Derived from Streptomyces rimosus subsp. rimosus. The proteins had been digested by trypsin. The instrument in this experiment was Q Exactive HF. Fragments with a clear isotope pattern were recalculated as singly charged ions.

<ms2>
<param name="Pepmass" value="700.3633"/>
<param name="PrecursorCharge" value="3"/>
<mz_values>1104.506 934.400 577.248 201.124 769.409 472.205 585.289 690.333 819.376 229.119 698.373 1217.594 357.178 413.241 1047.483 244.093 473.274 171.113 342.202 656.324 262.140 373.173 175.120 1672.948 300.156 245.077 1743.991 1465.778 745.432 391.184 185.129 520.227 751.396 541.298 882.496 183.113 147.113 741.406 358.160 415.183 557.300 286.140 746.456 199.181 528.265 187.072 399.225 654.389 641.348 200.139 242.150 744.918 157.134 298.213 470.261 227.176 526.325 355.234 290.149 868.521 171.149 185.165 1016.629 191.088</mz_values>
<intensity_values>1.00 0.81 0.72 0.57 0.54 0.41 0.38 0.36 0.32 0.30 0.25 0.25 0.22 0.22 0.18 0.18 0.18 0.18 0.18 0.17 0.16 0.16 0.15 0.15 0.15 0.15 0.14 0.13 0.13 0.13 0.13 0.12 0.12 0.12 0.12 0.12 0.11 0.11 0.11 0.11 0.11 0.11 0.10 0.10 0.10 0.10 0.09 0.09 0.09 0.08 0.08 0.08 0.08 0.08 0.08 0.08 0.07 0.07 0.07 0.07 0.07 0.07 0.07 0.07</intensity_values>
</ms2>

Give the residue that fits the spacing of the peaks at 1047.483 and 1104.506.
The residue mass of glycine (G) is 57.021, which matches the gap of 57.023.

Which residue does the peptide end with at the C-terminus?
Lysine (K)

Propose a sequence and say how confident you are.
1) DLQDIIAILGIDELGEEDK: very high, 99%

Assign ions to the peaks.
mz,ion
147.11,y1
262.14,y2
391.18,y3
520.23,y4
577.25,y5
690.33,y6
819.38,y7
934.40,y8
1047.48,y9
1104.51,y10
1217.59,y11
229.12,b2
357.18,b3
472.21,b4
585.29,b5
698.37,b6
769.41,b7
882.50,b8
373.17,y3-H2O
751.40,b7-H2O
201.12,a2
157.13,int IA-CO
171.11,int LG
185.13,int IA
187.07,int GE
199.18,int II-CO
227.18,int II
242.15,int LQ
244.09,int QD
245.08,int DE
286.14,int GID
298.21,int IIA
300.16,int ELG
342.20,int DII
355.23,int AILG
358.16,int IDE
399.23,int LGID
413.24,int DIIA
415.18,int GIDE
470.26,int LQDI

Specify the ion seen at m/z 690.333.
m/z 690.333 corresponds to y6, i.e. the last 6 residues (LGEEDK), charge 1+.